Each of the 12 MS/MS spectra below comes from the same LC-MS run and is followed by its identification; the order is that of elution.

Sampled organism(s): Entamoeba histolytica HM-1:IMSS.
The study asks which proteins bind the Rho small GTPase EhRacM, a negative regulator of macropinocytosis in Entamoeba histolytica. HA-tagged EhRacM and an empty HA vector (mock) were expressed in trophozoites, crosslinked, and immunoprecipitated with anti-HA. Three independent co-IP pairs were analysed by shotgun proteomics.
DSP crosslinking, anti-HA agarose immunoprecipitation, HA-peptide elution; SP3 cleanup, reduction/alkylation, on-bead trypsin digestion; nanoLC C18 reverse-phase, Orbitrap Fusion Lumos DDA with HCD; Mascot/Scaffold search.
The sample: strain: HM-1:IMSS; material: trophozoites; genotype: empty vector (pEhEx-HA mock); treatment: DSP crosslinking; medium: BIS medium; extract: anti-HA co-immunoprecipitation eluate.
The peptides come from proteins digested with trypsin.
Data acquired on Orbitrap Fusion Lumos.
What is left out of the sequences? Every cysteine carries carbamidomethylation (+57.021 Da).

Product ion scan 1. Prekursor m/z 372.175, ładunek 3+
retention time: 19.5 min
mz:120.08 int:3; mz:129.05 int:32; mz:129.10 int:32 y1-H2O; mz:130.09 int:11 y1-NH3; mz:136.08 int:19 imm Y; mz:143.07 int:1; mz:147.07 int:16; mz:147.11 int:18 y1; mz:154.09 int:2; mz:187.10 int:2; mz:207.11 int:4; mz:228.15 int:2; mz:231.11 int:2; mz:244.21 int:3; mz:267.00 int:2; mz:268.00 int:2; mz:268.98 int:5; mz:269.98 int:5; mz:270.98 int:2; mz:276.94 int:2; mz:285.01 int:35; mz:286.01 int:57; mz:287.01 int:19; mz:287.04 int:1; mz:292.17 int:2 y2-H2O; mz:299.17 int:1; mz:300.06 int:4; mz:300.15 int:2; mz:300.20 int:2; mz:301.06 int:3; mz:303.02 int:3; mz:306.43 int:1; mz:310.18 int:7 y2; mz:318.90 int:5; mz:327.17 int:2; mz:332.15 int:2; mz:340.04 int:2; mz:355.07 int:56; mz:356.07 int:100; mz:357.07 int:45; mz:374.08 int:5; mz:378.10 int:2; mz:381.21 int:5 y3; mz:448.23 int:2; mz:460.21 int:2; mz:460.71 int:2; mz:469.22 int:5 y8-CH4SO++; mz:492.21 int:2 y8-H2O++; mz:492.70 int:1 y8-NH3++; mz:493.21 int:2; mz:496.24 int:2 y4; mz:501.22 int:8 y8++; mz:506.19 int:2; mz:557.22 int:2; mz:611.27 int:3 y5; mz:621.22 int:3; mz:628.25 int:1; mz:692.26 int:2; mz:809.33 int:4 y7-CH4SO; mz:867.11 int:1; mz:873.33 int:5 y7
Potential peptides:
- IKDM(ox)DDAYK	0.90
Order not fixed by the main ion series: D3-M4

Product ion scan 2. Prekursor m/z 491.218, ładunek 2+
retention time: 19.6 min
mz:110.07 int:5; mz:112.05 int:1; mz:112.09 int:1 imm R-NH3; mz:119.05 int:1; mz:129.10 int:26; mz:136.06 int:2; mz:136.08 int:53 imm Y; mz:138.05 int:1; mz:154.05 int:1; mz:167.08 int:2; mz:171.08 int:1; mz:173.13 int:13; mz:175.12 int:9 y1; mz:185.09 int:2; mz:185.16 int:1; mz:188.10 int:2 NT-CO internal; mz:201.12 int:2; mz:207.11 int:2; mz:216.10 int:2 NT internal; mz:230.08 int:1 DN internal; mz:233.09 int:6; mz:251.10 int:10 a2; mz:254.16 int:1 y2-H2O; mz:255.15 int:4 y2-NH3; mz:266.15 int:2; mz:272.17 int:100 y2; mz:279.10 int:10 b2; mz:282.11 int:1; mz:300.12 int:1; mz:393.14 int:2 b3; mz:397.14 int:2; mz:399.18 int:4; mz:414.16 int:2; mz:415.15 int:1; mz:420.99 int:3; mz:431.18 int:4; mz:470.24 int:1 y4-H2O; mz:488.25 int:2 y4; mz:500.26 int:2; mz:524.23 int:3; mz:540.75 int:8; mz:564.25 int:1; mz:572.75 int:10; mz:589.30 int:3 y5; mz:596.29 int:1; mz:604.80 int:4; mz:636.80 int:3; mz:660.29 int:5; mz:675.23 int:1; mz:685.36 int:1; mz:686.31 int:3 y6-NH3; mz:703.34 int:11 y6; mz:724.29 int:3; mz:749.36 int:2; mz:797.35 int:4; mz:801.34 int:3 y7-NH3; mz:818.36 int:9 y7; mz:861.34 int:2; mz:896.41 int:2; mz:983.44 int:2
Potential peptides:
- YDNTTDPR	0.99
Order not fixed by the main ion series: T5-D6

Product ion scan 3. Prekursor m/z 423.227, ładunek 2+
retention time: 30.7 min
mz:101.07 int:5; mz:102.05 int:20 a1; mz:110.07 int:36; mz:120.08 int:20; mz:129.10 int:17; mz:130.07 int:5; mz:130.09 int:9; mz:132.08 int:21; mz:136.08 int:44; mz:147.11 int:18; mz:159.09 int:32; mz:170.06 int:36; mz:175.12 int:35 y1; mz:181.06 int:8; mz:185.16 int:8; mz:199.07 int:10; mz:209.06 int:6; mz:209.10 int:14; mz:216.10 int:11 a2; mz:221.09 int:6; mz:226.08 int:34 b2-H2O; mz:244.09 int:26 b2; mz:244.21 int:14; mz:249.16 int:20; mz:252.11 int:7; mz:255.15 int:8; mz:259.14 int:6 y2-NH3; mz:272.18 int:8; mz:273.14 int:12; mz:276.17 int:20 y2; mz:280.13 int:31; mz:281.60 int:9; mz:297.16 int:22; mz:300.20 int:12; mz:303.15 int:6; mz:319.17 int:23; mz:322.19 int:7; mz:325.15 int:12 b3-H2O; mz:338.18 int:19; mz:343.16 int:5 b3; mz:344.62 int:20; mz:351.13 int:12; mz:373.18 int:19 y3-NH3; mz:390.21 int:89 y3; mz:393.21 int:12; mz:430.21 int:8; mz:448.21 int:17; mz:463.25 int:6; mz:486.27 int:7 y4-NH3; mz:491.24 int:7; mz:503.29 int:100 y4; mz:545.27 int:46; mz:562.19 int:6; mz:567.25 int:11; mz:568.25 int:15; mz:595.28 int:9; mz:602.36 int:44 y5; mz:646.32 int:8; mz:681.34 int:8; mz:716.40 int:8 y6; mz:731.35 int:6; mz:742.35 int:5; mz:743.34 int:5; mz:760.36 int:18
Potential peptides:
- ENVLNTR	0.99
Order not fixed by the main ion series: none

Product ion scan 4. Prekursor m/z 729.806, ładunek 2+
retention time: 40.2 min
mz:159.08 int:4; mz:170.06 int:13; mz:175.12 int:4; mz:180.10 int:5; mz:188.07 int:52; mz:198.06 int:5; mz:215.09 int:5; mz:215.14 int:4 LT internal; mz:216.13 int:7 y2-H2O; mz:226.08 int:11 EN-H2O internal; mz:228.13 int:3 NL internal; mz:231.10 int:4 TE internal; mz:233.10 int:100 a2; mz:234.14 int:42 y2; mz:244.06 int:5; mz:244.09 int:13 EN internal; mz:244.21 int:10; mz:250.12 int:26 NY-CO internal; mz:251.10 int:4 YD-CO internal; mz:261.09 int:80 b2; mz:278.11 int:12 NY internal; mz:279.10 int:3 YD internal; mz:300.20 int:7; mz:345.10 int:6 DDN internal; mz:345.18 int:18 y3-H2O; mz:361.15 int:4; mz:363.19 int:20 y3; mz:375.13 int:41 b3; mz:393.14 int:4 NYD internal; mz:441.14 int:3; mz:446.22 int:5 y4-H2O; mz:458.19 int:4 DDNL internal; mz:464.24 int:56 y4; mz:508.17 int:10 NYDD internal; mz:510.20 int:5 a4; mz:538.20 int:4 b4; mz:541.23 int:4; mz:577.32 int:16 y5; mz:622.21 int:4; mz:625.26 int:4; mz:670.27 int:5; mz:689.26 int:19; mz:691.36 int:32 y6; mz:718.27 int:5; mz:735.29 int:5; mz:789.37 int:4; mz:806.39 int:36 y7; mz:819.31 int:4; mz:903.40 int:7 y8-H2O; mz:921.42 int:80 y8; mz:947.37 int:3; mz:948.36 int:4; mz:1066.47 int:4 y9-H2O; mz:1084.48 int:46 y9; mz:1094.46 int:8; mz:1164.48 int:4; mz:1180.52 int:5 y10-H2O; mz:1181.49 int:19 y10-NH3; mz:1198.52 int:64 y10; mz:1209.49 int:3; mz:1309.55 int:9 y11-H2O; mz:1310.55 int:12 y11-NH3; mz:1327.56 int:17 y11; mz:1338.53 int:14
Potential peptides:
- MENYDDNLTESK	0.99
Order not fixed by the main ion series: S11-K12

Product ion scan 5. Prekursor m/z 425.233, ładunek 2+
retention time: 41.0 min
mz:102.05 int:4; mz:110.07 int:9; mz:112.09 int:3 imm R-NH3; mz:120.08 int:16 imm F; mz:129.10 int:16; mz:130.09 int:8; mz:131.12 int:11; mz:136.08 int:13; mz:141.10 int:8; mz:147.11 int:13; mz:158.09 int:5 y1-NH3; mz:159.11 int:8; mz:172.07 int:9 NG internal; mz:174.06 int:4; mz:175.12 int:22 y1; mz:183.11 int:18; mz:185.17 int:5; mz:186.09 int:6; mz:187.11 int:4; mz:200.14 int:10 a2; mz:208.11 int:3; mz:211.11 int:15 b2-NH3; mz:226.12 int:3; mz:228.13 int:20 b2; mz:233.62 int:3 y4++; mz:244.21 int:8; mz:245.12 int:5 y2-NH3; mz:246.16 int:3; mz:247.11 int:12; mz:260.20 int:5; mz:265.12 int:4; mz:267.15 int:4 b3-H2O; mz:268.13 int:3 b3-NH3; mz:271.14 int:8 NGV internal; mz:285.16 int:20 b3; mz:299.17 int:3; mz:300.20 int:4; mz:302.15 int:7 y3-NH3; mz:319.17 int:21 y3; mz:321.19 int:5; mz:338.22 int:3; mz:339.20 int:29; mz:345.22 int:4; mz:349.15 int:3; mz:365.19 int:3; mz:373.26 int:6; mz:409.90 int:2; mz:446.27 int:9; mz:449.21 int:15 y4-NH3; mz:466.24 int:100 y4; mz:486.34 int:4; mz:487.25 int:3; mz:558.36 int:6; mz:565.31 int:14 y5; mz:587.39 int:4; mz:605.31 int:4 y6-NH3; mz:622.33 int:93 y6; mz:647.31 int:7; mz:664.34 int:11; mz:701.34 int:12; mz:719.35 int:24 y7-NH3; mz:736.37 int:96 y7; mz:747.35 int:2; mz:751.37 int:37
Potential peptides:
- INGVFGSR	0.99
Order not fixed by the main ion series: G6-S7

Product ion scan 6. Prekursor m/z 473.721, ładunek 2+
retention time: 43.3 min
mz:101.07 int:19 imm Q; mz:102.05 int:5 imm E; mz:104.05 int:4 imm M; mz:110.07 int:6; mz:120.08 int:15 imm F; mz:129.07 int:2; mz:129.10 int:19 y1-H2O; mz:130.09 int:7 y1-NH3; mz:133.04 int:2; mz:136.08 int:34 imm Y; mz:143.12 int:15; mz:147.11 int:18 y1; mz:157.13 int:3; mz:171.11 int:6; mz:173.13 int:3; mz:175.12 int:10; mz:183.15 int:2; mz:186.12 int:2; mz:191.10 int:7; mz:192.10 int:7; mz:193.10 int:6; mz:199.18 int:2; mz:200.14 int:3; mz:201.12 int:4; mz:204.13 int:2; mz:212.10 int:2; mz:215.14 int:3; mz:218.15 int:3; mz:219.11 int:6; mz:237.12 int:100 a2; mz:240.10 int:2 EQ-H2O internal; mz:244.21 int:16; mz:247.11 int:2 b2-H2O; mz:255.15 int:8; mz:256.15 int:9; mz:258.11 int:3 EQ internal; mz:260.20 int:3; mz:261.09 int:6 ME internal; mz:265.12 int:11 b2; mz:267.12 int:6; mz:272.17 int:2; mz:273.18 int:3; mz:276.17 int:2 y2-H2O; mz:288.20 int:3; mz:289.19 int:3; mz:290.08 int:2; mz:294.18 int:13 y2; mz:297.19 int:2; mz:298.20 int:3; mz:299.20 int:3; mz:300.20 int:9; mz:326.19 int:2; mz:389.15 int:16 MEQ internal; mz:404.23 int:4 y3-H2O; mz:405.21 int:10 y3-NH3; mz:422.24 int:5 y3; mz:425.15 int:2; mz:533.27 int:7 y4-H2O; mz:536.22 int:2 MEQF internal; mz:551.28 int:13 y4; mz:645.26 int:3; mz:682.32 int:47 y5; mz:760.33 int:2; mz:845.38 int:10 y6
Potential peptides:
- TYMEQFK	0.99
Order not fixed by the main ion series: none

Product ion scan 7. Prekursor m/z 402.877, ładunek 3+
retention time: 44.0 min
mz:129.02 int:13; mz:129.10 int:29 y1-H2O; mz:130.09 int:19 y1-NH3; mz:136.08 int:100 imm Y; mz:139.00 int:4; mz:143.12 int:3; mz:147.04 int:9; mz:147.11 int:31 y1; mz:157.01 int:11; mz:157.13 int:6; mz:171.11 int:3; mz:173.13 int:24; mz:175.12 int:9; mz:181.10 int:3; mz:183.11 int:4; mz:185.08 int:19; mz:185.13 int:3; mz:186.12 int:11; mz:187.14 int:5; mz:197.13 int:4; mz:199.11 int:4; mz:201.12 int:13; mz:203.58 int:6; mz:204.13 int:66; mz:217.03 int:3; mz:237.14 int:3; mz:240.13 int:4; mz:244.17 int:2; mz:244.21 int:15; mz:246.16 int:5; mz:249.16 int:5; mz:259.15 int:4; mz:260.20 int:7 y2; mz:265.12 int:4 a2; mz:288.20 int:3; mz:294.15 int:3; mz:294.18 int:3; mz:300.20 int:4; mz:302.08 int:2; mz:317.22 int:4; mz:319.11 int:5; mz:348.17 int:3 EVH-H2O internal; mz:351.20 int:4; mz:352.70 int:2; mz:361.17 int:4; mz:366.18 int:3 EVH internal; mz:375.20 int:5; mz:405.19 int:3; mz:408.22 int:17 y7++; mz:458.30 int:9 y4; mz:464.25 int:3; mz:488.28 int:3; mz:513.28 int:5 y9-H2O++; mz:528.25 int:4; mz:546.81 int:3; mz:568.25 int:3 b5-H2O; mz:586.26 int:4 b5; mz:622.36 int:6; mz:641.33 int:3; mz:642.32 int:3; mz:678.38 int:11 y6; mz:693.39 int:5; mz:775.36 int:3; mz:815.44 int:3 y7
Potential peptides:
- YEVHGYPTLK	0.99
Order not fixed by the main ion series: Y1-V3, P7-T8

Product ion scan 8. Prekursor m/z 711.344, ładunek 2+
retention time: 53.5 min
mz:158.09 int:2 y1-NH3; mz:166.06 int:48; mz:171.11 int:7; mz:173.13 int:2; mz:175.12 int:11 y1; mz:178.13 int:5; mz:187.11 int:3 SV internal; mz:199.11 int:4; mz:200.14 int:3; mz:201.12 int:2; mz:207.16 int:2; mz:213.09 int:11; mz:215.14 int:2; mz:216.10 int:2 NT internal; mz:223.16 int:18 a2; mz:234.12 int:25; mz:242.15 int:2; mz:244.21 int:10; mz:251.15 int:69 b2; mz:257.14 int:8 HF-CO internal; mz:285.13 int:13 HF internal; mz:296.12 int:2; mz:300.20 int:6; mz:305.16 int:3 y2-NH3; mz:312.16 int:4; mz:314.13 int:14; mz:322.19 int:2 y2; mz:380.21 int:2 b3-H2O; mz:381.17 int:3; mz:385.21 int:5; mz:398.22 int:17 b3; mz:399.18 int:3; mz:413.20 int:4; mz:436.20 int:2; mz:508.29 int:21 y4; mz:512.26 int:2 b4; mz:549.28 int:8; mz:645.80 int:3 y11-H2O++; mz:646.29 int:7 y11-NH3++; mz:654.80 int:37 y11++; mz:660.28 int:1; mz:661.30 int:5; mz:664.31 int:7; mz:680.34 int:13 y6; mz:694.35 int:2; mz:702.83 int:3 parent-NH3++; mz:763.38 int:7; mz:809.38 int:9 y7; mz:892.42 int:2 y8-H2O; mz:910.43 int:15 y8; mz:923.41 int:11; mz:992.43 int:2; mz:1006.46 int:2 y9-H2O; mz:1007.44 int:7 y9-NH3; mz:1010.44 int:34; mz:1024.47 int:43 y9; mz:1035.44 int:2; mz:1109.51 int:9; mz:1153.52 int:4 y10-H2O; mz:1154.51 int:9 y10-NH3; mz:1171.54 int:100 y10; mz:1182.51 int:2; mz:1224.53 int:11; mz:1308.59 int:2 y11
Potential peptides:
- IHFNTEGDSVFR	0.99
Order not fixed by the main ion series: G7-D8, S9-V10

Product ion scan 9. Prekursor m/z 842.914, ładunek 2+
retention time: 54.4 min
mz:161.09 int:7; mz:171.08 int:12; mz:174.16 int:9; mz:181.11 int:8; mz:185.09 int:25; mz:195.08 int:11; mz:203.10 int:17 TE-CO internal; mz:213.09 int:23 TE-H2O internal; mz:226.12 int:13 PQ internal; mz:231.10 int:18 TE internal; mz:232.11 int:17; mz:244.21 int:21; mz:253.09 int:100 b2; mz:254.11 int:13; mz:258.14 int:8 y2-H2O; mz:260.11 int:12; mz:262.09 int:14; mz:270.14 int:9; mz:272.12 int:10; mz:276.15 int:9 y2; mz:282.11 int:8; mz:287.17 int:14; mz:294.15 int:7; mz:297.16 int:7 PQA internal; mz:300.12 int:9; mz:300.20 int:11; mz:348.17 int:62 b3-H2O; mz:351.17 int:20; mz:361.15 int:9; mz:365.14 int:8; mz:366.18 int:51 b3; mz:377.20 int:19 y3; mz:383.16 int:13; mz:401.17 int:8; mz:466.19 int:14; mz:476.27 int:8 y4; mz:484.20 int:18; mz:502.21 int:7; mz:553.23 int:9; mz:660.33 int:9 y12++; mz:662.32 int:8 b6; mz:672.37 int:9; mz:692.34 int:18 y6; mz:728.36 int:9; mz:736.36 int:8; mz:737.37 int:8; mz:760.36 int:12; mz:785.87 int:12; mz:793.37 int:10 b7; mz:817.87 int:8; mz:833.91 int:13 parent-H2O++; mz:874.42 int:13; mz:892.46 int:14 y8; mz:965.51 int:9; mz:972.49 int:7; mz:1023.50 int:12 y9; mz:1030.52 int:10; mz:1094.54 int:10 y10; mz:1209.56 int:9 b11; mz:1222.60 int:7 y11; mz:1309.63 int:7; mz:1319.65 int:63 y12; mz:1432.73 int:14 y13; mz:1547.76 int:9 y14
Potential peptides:
- HDLPQAMSISEVTEK	0.99
Order not fixed by the main ion series: S8-I9, S10-E11, E14-K15

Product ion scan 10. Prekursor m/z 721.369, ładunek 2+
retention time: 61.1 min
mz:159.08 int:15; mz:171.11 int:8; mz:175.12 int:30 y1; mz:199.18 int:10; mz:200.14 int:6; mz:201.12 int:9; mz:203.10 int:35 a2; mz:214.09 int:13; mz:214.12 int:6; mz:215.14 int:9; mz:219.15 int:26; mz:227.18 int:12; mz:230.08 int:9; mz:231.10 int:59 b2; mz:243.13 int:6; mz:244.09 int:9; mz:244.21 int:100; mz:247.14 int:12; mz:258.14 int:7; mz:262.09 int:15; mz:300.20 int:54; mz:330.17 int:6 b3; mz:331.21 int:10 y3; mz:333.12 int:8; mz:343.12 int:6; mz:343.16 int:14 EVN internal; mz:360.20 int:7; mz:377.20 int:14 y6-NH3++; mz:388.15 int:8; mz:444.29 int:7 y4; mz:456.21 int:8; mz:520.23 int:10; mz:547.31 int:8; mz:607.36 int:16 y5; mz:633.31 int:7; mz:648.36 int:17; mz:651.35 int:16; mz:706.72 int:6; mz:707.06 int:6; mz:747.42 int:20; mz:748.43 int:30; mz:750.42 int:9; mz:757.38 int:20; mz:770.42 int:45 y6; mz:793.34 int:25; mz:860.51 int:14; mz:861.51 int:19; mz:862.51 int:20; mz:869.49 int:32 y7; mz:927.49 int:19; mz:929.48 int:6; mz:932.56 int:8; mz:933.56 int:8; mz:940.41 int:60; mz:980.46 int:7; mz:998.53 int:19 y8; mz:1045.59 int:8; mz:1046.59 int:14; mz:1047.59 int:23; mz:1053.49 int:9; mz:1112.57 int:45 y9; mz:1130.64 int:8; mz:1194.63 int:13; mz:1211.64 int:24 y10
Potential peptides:
- TEVNEVYYIGVR	0.99
Order not fixed by the main ion series: T1-E2, G10-V11
Probable second peptide in the scan: VFM(ox)NAIVTGITEK, charge 2, m/z 719.88; its peaks: b2 247.14, y5 547.31, y6 648.36, y7 747.42, y8 860.51, y10 1045.59

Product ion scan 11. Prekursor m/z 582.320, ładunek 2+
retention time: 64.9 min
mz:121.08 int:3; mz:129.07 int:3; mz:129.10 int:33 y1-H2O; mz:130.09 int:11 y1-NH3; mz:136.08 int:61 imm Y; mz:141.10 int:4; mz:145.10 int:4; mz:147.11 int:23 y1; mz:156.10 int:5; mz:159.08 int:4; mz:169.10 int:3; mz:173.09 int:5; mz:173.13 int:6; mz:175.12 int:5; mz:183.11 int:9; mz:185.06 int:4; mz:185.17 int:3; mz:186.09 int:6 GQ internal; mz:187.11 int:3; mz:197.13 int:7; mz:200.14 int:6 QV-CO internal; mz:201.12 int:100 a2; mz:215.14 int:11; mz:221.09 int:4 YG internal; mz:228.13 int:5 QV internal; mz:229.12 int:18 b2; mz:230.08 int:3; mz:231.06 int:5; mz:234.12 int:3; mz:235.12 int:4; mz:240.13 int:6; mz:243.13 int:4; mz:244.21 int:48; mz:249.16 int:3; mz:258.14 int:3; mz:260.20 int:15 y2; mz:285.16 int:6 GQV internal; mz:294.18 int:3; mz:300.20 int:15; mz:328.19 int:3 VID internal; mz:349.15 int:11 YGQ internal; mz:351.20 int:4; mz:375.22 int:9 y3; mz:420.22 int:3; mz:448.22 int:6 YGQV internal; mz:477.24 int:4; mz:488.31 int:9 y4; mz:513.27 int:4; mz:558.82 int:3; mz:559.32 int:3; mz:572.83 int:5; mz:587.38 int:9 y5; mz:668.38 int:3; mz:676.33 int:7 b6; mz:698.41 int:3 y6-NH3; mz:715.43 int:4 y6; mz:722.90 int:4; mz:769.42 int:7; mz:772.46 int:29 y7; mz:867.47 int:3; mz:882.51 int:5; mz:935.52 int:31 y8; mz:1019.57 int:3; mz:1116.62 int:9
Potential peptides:
- DIYGQVIDIK	0.99
Order not fixed by the main ion series: D1-I2

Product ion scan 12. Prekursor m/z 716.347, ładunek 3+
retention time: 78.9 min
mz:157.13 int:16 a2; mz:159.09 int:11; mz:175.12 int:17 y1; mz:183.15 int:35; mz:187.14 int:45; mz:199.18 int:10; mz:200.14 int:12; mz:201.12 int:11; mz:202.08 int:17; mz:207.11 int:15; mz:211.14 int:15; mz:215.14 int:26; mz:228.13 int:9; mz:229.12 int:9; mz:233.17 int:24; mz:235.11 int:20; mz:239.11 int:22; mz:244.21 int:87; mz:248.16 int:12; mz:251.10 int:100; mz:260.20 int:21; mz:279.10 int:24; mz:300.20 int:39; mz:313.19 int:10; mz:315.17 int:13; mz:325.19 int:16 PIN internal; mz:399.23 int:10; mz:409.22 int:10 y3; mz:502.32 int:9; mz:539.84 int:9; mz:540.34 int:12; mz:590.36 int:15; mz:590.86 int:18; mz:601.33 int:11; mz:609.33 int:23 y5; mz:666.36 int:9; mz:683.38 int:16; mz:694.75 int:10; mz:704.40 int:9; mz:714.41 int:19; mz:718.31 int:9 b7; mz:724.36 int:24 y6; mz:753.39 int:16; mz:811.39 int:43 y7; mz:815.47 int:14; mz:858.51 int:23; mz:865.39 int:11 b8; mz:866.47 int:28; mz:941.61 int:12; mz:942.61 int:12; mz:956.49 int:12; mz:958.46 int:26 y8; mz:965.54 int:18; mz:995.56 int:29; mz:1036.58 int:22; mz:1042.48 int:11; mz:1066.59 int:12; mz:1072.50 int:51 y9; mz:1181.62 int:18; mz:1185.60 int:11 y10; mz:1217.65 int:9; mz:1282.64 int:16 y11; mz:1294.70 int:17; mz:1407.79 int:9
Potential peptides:
- ALM(ox)NGQSFPINFSDSISFR	0.99
Order not fixed by the main ion series: A1-S7, S15-I16, S17-F18